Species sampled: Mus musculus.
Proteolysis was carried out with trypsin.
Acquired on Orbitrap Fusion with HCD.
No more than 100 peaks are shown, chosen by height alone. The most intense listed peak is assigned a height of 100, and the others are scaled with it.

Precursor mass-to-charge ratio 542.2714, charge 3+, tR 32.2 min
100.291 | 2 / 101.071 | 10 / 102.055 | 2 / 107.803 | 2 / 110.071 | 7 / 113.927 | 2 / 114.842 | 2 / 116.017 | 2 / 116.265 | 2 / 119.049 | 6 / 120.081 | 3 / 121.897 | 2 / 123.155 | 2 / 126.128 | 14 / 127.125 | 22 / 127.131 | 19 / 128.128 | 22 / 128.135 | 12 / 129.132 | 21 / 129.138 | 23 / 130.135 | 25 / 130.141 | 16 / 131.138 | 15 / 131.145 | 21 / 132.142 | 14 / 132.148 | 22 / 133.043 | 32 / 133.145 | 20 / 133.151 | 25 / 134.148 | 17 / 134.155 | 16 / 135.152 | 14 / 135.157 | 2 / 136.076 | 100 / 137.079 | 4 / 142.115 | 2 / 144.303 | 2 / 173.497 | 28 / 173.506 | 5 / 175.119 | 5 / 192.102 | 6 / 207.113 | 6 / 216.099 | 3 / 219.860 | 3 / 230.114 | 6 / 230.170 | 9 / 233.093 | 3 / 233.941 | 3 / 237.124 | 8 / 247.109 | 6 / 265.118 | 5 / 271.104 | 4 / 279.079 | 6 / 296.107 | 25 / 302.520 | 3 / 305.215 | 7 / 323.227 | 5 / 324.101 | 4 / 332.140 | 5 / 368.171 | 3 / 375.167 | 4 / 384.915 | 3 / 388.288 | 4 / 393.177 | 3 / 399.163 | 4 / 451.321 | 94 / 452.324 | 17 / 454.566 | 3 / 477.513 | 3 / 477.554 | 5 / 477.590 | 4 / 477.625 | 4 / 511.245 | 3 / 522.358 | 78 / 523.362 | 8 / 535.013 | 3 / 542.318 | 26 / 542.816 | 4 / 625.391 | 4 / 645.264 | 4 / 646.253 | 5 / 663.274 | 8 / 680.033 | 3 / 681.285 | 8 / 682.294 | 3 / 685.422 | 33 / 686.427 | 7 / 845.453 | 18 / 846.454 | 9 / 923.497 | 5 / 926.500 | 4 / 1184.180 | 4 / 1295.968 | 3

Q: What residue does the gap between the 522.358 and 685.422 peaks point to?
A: They sit 163.064 apart, and that matches tyrosine (Y) (residue mass 163.063).

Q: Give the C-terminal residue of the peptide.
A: K, that is, lysine.

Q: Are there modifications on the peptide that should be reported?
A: Yes, list carbamidomethylation on C8 and a TMTpro tag on K11.

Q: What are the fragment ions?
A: 451.321 -> y_1 +K[TMTpro], 522.358 -> y_2 +A, 685.422 -> y_3 +Y, 845.453 -> y_4 +C[Carbamidomethyl], 265.118 -> b_2 +YT, 393.177 -> b_3 +Q, 681.285 -> b_6 +SNS, 247.109 -> b_2-H2O, 375.167 -> b_3-H2O, 663.274 -> b_6-H2O, 237.124 -> a_2, 216.099 -> QS internal, 230.114 -> TQ internal, 296.107 -> C[Carbamidomethyl]Y-CO internal, 324.101 -> C[Carbamidomethyl]Y internal, 101.071 -> Imm-Q, 133.043 -> Imm-C(cam), 136.076 -> Imm-Y, 305.215 -> tag ion, 126.128 -> tag reporter, 127.125 -> tag reporter, 127.131 -> tag reporter, 128.128 -> tag reporter, 128.135 -> tag reporter, 129.132 -> tag reporter, 129.138 -> tag reporter, 130.135 -> tag reporter, 130.141 -> tag reporter, 131.138 -> tag reporter, 131.145 -> tag reporter, 132.142 -> tag reporter, 132.148 -> tag reporter, 133.145 -> tag reporter, 133.151 -> tag reporter, 134.148 -> tag reporter, 134.155 -> tag reporter, 135.152 -> tag reporter, 135.157 -> tag reporter, 137.079 -> Imm-Y M+1, 452.324 -> y_1 M+1, 523.362 -> y_2 M+1, 682.294 -> b_6 M+1, 686.427 -> y_3 M+1, 846.454 -> y_4 M+1

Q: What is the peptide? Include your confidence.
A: YTQSNSVC[Carbamidomethyl]YAK[TMTpro] - high